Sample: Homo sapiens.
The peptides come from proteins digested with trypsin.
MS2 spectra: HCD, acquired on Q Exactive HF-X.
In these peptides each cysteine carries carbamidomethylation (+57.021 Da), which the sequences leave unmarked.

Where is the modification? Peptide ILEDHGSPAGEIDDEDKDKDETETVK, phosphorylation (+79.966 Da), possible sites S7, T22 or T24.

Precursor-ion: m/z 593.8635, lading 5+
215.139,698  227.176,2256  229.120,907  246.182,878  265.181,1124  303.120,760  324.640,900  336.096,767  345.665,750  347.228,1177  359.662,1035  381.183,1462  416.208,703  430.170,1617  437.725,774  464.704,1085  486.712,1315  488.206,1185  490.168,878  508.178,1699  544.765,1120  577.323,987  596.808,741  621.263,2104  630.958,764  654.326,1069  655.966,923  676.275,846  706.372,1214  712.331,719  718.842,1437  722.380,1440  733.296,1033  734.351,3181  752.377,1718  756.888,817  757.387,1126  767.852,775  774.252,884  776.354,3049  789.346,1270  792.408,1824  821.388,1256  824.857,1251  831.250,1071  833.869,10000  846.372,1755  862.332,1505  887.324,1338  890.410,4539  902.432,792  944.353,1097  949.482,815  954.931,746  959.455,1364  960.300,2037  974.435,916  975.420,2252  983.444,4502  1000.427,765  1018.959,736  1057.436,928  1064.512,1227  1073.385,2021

The modification is assigned to S7: ILEDHGS[Phospho]PAGEIDDEDKDKDETETVK. ion(s): y14++ at 833.869, y15++ at 890.410 and y17++ at 983.444 | fits: S7 | does not fit: T22. The assignment to S7 agrees with y14++ at 833.869, y15++ at 890.410 and y17++ at 983.444, while the assignment to T24 does not.

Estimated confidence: almost certain
Peak identities:
246.18	y2+
347.23	y3+
577.32	y5+
706.37	y6+
821.39	y7+
949.48	y8+
1064.51	y9+
596.81	y10++
654.33	y11++
718.84	y12++
776.35	y13++
833.87	y14++
890.41	y15++
954.93	y16++
983.44	y17++
655.97	y17+++
1018.96	y18++
227.18	b2+
1000.43	b9+
1057.44	b10+
767.85	y13-NH3++
824.86	y14-H2O++
974.44	y17-H2O++
734.35	b7-H3PO4+
416.21	b8-H3PO4++
902.43	b9-H3PO4+
959.46	b10-H3PO4+
229.12	ID internal
336.10	S[Phospho]PA internal